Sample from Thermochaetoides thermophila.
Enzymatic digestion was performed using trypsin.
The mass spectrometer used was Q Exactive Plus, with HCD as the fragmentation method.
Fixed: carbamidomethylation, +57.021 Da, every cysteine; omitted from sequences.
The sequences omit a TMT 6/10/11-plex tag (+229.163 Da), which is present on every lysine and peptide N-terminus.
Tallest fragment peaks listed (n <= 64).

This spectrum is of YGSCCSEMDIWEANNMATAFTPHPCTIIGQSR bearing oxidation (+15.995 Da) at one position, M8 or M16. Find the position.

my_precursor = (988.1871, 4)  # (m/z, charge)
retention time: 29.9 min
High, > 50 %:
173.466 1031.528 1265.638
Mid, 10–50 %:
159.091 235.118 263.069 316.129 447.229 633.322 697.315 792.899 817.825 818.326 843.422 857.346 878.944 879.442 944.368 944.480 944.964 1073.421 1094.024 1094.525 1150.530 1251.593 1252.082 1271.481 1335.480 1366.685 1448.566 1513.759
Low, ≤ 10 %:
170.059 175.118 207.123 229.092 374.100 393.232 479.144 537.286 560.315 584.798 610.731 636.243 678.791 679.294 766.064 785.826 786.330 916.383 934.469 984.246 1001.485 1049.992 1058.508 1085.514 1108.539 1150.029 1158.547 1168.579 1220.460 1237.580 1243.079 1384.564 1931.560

The assignment to M8 agrees with y22^2 at 1251.593, b9 at 1335.480 and b10 at 1448.566, while the assignment to M16 does not. Result: site M8, YGSCCSEM(ox)DIWEANNMATAFTPHPCTIIGQSR.

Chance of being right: 99%
Fragment assignments: 1031.53 -> y9, 1265.64 -> y11, 1335.48 -> b9, 1073.42 -> b7, 857.35 -> b5, 159.09 -> imm(W), 1448.57 -> b10, 879.44 -> y16^2 13C, 878.94 -> y16^2, 697.32 -> b4, 263.07 -> M(ox)D internal, 1366.69 -> y12, 843.42 -> y15^2, 1094.53 -> y20^2 13C, 1271.48 -> b9-CH4SO, 944.37 -> b6, 633.32 -> y11^2, 1251.59 -> y22^2, 447.23 -> y4, 1150.53 -> y21-NH3^2 13C, 235.12 -> PH internal, 1094.02 -> y20^2, 792.90 -> y14^2, 1513.76 -> y13, 316.13 -> WE internal, 1058.51 -> y19^2, 479.14 -> SEM(ox)D internal, 1158.55 -> y21^2, 1168.58 -> y10, 393.23 -> b1, 1384.56 -> b10-CH4SO, 1001.49 -> y18^2, 1085.51 -> y20-NH3^2, 1220.46 -> b8, 537.29 -> b3, 1150.03 -> y21-NH3^2, 584.80 -> y10^2, 1049.99 -> y19-NH3^2, 229.09 -> NN internal, 207.12 -> PH-CO internal, 1243.08 -> y22-NH3^2, 916.38 -> a6, 560.32 -> y5, 175.12 -> y1, 934.47 -> y8